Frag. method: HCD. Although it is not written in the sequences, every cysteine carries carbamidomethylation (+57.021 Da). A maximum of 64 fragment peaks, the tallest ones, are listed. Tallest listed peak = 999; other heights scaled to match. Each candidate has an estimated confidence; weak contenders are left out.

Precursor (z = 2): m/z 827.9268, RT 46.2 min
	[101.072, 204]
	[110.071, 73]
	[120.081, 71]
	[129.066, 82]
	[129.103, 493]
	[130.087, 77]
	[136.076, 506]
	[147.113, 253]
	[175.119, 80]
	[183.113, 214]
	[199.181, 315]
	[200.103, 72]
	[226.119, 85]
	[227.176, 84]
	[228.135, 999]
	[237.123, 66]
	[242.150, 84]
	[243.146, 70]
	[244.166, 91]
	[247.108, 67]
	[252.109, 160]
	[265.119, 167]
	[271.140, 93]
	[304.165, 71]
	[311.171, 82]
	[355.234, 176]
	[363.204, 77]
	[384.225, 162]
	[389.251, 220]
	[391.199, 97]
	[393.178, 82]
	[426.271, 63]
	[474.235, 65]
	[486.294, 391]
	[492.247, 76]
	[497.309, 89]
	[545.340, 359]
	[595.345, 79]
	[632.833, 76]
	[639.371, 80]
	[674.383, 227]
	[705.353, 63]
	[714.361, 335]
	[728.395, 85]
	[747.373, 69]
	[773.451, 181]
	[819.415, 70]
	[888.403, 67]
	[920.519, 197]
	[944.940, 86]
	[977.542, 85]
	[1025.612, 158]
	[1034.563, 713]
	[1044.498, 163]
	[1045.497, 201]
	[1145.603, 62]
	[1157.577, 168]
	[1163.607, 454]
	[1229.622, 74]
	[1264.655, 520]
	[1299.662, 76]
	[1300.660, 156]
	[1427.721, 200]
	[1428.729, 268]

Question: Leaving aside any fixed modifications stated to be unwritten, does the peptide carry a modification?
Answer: No reportable modification.

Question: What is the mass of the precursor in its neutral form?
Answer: The expression (m/z − 1.00728) × 2 evaluates to 1653.839 Da.

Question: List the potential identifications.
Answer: GAVYTEGGFVEGVNKK (prob. 99%)

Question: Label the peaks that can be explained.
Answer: 228.135 (b3), 1034.563 (y10), 1264.655 (y12), 136.076 (Y immonium), 129.103 (y1-18), 1163.607 (y11), 545.340 (y5), 714.361 (y13^2), 1428.729 (y13 13C), 147.113 (y1), 674.383 (y6), 389.251 (y3), 101.072 (a2), 1427.721 (y13), 920.519 (y8), 773.451 (y7), 265.119 (int. YT), 391.199 (b4), 271.140 (int. GVN), 977.542 (y9), 129.066 (b2), 363.204 (a4), 130.087 (y1-17), 492.247 (b5), 632.833 (y12^2), 120.081 (F immonium), 304.165 (int. GFV), 819.415 (parent-17^2), 243.146 (int. NK), 247.108 (int. YT-18), 237.123 (int. YT-28), 474.235 (b5-18), 705.353 (y13-18^2), 1145.603 (y11-18)

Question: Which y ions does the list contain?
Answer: y1, y3, y5, y6, y7, y8, y9, y10, y11, y12 and y13.

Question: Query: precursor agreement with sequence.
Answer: theoretical_mz=827.9254; error=+1.7 ppm.

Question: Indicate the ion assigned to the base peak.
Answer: The identity of the m/z 228.135 peak is b3: the first 3 residues (GAV), charge 1+.